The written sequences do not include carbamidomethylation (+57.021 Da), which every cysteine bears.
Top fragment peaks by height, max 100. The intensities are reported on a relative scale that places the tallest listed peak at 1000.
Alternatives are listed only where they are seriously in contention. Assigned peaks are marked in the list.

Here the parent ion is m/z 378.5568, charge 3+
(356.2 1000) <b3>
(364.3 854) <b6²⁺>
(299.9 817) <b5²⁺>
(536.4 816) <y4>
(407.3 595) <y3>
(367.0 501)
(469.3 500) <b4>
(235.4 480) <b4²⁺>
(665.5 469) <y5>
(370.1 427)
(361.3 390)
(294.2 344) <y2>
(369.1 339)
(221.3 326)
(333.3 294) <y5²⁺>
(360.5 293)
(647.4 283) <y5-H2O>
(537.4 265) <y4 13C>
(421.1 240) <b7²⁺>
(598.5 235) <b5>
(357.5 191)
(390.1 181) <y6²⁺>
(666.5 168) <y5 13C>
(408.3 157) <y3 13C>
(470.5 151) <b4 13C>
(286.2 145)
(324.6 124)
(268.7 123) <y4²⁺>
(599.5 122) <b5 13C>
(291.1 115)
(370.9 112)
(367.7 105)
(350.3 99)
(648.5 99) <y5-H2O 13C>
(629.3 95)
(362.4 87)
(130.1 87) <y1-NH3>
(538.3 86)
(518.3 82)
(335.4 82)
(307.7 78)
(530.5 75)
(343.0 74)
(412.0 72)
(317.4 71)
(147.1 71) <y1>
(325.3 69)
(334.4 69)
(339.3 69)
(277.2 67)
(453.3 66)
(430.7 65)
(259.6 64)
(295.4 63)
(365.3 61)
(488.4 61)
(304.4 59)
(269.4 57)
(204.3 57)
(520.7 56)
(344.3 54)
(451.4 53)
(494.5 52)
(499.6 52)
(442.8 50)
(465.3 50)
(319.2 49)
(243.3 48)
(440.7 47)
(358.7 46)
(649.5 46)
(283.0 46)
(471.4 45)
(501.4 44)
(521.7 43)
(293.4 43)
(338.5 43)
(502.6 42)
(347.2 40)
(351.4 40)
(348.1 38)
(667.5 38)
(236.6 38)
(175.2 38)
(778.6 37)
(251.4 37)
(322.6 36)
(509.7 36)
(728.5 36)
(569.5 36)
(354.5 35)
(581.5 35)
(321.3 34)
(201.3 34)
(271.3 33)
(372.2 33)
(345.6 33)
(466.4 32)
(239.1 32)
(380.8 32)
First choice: KQVLEELFK, 0.99
Monoisotopic mass: 1132.6492 Da
Precursor error: -0.6 ppm
Cleavages seen: 6 of 8
Protein match: WD repeat and FYVE domain-containing protein 3 (Wdfy3, Q6VNB8)
Protein's organism: Mus musculus
Precursor neutral mass: 1132.649 Da
Order not shown by the fragments: K1-V3

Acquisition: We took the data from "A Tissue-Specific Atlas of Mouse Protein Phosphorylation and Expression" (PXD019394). Sample species: Mus musculus. Digest: trypsin. How were the spectra acquired? On LTQ Orbitrap, using CID. MS2 resolution: low (0.5 m/z tolerance).